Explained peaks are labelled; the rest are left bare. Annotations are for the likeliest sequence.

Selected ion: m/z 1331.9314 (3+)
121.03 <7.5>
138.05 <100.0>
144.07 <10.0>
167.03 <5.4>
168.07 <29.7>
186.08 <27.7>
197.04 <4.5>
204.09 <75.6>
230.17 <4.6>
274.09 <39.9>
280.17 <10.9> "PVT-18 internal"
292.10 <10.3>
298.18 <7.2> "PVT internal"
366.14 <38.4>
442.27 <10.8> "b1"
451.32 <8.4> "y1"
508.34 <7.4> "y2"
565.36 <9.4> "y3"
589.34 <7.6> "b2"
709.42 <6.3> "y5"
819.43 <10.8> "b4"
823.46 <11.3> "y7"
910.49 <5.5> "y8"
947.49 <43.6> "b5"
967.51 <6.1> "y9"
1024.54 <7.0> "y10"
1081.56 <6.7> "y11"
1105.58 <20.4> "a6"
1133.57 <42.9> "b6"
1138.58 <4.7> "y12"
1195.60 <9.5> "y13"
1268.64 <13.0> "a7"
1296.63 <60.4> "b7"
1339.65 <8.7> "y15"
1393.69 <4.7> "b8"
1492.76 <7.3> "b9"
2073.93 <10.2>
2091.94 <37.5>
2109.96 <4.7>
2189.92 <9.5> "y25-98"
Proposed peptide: [TMTpro]-HFTEQWYPVTLPTGS[Phospho]GGS[Phospho]GGMGSGGGGGSGGGSGGK[TMTpro]
Estimated confidence: doubtful
Close rivals: [TMTpro]-HFTEQWYPVT[Phospho]LPTGSGGS[Phospho]GGMGSGGGGGSGGGSGGK[TMTpro] [doubtful]; [TMTpro]-HFTEQWYPVT[Phospho]LPTGS[Phospho]GGSGGMGSGGGGGSGGGSGGK[TMTpro] [doubtful]; [TMTpro]-HFTEQWYPVTLPT[Phospho]GSGGS[Phospho]GGMGSGGGGGSGGGSGGK[TMTpro] [doubtful]
The peaks do not settle the modification site.
Observed mass: 3992.772 Da

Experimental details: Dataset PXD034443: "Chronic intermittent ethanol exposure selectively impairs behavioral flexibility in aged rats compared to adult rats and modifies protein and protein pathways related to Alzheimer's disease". The sample analysed here came from Rattus norvegicus. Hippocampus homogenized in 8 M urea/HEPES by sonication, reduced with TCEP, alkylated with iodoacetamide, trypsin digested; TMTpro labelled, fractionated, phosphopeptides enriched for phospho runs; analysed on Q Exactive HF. Sample details: material: hippocampus; time: young adult (8 weeks old at start); extract: phosphopeptide enrichment; tmt mix: ethanol gavage and water gavage rats; fraction: 10. For digestion, trypsin was used. Analysis was carried out on Q Exactive HF.